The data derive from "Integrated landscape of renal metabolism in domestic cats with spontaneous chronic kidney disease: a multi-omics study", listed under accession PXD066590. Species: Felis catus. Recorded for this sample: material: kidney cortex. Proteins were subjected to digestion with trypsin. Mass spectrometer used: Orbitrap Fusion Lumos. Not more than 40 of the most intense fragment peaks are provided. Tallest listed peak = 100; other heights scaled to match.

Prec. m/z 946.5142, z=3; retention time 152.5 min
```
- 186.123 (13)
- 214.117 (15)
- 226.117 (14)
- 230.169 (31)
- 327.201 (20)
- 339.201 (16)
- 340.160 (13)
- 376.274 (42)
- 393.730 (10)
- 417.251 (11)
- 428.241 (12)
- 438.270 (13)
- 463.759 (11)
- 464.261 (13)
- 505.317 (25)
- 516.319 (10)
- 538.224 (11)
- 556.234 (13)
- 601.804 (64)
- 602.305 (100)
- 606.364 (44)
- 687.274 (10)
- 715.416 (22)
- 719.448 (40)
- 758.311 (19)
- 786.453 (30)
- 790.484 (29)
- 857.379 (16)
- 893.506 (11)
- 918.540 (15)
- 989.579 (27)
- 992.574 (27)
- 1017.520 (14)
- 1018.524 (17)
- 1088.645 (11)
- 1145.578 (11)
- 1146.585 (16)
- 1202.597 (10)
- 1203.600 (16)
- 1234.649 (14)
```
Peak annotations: {"376.27": "y1 +K[TMT6plex]", "505.32": "y2 +E", "606.36": "y3 +T", "719.45": "y4 +L", "790.48": "y5 +A", "918.54": "y6 +Q", "989.58": "y7 +A", "1088.65": "y8 +V", "214.12": "b2 +NV", "327.20": "b3 +L", "893.51": "b8", "992.57": "b9 +V", "186.12": "a2", "339.20": "internal-PQL", "340.16": "internal-PGGGA", "438.27": "internal-PQLV", "230.17": "whole tag"}
Rank 1: NVLLDPQLVPGGGASEMAVAQALTEK[TMT6plex]
Confidence: 90%
Other contenders: none
Intensity explained: 46%; Backbone bonds with an ion: 12 of 25; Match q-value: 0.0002; Source protein: T-complex protein 1 subunit gamma (CCT3, A0ABI7XF76); Taxon: Felis catus; Observed mass: 2836.521 Da; Order not fixed by the main ion series: N1-V2, L4-L8, P10-A18